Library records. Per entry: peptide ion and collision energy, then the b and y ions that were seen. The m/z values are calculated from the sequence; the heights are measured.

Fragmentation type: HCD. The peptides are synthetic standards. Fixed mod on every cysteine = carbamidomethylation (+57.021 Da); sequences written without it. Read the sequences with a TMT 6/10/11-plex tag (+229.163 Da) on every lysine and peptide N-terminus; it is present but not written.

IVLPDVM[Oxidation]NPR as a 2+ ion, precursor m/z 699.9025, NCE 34
272.172 34 y2
343.254 91 b1
386.215 4 y3
442.323 83 b2
555.407 100 b3
632.318 63 y5
767.486 100 b5
844.398 40 y7
866.555 15 b6
957.482 21 y8
1013.590 6 b7
1056.551 35 y9
1127.633 6 b8

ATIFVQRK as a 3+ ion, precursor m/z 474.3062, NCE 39
266.692 3 y2²⁺
301.207 20 b1
330.721 3 y3²⁺
376.276 66 y1
380.256 4 y4²⁺
402.255 39 b2
453.790 4 y5²⁺
510.332 9 y6²⁺
515.339 100 b3
523.321 9 b7²⁺
560.856 22 y7²⁺
660.435 3 y3
662.407 67 b4
759.504 3 y4
761.476 13 b5
889.534 13 b6

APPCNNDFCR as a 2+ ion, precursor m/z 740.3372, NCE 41
175.119 45 y1
301.207 90 b1
335.150 12 y2
398.260 15 b2
482.218 100 y3
541.711 24 y8²⁺
590.237 24 y9²⁺
597.245 7 y4
655.344 12 b4
711.288 13 y5
825.331 18 y6
985.361 36 y7
998.456 7 b7
1082.414 49 y8
1179.467 84 y9

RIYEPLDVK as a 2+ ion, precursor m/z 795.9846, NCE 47
376.276 85 y1
386.271 100 b1
444.761 6 b5²⁺
475.344 82 y2
499.355 9 b2
558.816 5 b7²⁺
590.371 17 y3
662.419 16 b3
791.461 36 b4
800.508 26 y5
888.514 7 b5
1116.625 43 b7

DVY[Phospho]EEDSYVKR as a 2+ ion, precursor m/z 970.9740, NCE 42
175.119 37 y1
345.197 100 b1
441.274 7 y5²⁺
444.266 27 b2
532.377 12 y2
563.309 1 y7²⁺
631.445 5 y3
687.295 12 b3
794.509 5 y4
798.879 4 y10²⁺
816.338 8 b4
881.541 51 y5
883.918 3 b10²⁺
945.380 7 b5
996.568 8 y6
1060.407 13 b6
1125.610 6 y7
1147.439 3 b7
1254.653 4 y8
1497.682 2 y9
1596.751 3 y10

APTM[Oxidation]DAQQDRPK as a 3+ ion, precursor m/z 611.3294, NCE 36
237.168 4 y2²⁺
301.207 51 b1
315.218 40 y3²⁺
372.732 1 y4²⁺
376.276 7 y1
436.761 3 y5²⁺
473.328 32 y2
536.309 100 y7²⁺
593.823 6 y8²⁺
629.430 6 y3
646.343 2 b4
680.330 3 b10²⁺
761.370 11 b5
766.390 17 y11²⁺
832.407 4 b6
872.515 2 y5
960.466 2 b7
1203.551 3 b9

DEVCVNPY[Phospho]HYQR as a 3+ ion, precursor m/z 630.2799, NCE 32
175.119 15 y1
302.154 5 y4²⁺
303.178 5 y2
345.197 3 b1
423.668 2 y5²⁺
466.241 10 y3
472.195 100 y6²⁺
474.240 16 b2
529.216 17 y7²⁺
573.308 45 b3
578.750 2 y8²⁺
603.300 16 y4
712.299 3 b9²⁺
733.339 49 b4
832.407 22 b5
846.329 7 y5
943.382 56 y6
946.450 28 b6
1057.425 14 y7
1156.494 2 y8